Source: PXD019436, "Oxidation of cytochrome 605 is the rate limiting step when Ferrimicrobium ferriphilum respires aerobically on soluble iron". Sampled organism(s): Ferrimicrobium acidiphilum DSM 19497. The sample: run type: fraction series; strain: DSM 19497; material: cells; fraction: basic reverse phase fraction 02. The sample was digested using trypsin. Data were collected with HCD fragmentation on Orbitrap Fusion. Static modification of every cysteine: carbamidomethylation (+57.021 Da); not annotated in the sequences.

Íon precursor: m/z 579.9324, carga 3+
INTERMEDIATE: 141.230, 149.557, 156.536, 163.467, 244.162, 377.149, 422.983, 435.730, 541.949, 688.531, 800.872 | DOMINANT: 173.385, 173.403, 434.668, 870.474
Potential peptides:
* HYAEHDDPSSPEVVR [60%]
Precursor neutral mass: 1736.775 Da
Explained peaks:
  434.67 b7(2+)
  800.87 y14(2+)
  870.47 y8